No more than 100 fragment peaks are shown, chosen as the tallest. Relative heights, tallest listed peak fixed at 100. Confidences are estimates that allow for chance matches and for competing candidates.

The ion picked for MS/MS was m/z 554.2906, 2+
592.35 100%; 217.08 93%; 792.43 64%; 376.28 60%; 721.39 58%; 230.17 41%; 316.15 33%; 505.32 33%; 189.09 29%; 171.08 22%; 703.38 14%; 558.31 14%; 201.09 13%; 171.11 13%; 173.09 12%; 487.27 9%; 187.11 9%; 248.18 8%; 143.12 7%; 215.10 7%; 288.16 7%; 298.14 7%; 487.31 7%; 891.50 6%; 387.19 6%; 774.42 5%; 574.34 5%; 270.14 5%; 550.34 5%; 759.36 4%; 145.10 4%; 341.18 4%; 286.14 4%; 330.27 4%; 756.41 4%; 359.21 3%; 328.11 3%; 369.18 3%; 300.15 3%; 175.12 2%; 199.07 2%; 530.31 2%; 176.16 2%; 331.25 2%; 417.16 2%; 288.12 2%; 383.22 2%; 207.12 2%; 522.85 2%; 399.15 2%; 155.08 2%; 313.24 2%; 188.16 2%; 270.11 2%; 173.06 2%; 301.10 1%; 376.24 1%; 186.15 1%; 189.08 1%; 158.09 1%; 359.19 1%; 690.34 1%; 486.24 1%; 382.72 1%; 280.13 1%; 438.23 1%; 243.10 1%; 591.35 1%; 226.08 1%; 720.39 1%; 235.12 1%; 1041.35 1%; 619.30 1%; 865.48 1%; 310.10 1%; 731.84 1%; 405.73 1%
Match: TDVAESEK[TMT6plex] (99%)
Formula: C43[13C]4H79N10[15N]O19
Precursor error: +0.7 ppm
Explained intensity: 83%
Explained peaks: 376.28 y1 +K[TMT6plex]; 505.32 y2 +E; 592.35 y3 +S; 721.39 y4 +E; 792.43 y5 +A; 891.50 y6 +V; 217.08 b2 +TD; 316.15 b3 +V; 387.19 b4 +A; 487.31 y2-H2O; 574.34 y3-H2O; 703.38 y4-H2O; 774.42 y5-H2O; 199.07 b2-H2O; 298.14 b3-H2O; 369.18 b4-H2O; 189.09 a2; 288.16 a3; 359.19 a4; 143.12 int(VA-CO); 171.11 int(VA); 173.09 int(AE-CO); 187.11 int(DV-CO); 201.09 int(AE); 215.10 int(DV); 270.11 int(AES-H2O); 286.14 int(DVA); 288.12 int(AES); 300.15 int(VAE); 417.16 int(AESE); 230.17 intact tag

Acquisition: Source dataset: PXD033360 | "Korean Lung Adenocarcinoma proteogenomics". Taxon: Homo sapiens. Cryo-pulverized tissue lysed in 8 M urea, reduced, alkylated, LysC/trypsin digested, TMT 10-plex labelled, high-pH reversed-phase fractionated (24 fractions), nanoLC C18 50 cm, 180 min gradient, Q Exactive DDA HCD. Sample conditions: material: lung tissue; clinical group: never-smoker lung adenocarcinoma without EGFR or ALK alteration; extract: tryptic peptides, high-pH reversed-phase fraction, global proteome; fraction: 15. Proteins were subjected to digestion with trypsin. Recorded with HCD fragmentation (instrument: Q Exactive).